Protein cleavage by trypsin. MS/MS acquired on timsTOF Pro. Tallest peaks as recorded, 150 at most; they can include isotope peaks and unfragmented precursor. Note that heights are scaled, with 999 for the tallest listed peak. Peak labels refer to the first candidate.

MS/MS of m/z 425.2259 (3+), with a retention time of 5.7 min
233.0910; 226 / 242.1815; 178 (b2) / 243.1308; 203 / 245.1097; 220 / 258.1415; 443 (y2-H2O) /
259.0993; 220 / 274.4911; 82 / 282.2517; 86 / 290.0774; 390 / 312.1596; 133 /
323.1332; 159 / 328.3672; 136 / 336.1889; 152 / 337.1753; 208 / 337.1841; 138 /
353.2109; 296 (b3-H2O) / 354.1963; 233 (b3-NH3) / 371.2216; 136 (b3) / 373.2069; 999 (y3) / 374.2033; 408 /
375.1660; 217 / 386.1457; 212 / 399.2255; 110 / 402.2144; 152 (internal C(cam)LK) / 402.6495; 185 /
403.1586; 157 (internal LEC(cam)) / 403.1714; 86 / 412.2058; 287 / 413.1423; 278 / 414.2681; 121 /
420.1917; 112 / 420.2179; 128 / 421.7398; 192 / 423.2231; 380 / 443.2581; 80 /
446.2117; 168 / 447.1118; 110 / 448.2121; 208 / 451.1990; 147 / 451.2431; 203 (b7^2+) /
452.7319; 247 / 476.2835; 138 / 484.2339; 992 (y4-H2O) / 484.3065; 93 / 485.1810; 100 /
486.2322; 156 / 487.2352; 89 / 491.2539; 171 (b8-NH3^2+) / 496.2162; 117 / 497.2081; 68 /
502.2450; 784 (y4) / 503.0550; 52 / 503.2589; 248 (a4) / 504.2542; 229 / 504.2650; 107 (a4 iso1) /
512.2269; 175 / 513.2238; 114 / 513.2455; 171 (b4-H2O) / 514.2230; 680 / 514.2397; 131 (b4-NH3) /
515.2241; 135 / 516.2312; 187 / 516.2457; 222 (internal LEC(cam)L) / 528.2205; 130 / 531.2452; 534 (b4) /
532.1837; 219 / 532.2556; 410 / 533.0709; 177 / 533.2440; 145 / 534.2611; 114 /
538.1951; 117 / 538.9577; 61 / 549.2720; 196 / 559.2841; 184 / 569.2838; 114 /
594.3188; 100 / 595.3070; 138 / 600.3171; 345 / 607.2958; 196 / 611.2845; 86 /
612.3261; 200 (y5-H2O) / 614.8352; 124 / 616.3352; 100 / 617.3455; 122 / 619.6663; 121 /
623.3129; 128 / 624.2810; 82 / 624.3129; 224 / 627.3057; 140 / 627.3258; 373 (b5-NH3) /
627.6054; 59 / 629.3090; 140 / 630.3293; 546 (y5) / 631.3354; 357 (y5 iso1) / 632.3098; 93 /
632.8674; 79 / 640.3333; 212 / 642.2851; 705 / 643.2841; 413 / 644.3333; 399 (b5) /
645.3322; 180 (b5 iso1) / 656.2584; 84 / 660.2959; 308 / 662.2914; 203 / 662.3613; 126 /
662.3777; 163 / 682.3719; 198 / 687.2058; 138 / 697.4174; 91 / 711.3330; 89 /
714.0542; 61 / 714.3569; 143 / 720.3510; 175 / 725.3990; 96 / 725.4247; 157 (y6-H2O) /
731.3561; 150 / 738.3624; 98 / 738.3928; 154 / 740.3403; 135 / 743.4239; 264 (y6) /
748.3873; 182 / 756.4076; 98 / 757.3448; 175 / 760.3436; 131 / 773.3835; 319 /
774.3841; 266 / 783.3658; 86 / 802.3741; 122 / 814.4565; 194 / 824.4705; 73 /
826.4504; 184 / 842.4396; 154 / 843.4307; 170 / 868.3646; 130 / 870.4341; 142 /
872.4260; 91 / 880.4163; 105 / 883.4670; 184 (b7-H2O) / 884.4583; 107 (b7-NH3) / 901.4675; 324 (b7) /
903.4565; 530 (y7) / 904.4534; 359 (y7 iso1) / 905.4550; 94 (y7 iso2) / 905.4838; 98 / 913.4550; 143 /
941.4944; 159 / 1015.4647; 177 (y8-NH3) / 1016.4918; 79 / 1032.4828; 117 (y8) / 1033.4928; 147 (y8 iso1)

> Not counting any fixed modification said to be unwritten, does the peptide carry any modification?
Yes, the following: carbamidomethylation on C4.

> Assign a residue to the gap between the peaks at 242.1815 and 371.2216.
Gap of 129.0401 observed, consistent with residue mass 129.0426 for glutamate (E).

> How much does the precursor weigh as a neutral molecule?
A neutral mass of 1272.656 Da follows from (m/z − 1.00728) × 3.

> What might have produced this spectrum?
KLEC(cam)LKEPEK (confidence 0.99)

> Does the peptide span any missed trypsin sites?
Missed sites: 2, after K1 and K6.

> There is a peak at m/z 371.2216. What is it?
Ion b3 is the peak at m/z 371.2216: the first 3 residues (KLE), charge 1+.